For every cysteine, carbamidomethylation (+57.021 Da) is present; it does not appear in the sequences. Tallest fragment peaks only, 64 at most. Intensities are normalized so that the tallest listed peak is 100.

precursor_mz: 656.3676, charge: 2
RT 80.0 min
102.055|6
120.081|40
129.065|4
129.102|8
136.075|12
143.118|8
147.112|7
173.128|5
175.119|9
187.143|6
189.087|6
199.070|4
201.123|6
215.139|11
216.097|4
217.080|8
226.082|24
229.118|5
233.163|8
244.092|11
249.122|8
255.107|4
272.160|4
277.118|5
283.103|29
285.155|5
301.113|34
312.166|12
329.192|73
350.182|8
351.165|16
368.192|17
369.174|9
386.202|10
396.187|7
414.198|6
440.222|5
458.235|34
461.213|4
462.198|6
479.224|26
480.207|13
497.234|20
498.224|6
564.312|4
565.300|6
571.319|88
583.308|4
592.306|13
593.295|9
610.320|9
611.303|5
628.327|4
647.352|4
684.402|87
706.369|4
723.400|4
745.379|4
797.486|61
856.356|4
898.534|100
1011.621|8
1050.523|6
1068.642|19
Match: ENGLTLIIEPGR - 99%
Formula: C57H98N16O19
Cleavages seen: 9 of 11
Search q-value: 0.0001
Neutral mass: 1310.721 Da
What each peak is: a_1 = 102.055, y_1 = 175.119, internal LT-CO = 187.143, internal LT = 215.139, a_2 = 216.097, b_2-H2O = 226.082, b_2 = 244.092, internal GLT = 272.160, b_3-H2O = 283.103, internal NGL = 285.155, b_3 = 301.113, y_3-NH3 = 312.166, y_3 = 329.192, a_4 = 386.202, b_4-H2O = 396.187, b_4 = 414.198, y_4-H2O = 440.222, y_4 = 458.235, b_5-H2O = 497.234, b_5-NH3 = 498.224, y_5 = 571.319, b_6-H2O = 610.320, b_6-NH3 = 611.303, b_6 = 628.327, y_6 = 684.402, b_7-H2O = 723.400, y_7 = 797.486, y_8 = 898.534, y_9 = 1011.621, y_10 = 1068.642

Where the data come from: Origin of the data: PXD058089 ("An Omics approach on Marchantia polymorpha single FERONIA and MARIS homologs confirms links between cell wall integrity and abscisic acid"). Origin (species): Marchantia polymorpha. Recorded for this sample: run type: fraction series; material: thallus with rhizoids; pooled conditions: Tak-1, Tak-2, Mpfer-1, Mpmri-1; extract: strong cation exchange fractionation; fraction: SCX fraction 6. The peptides come from proteins digested with trypsin. The mass spectrometer used was Q Exactive Plus, with HCD as the fragmentation method.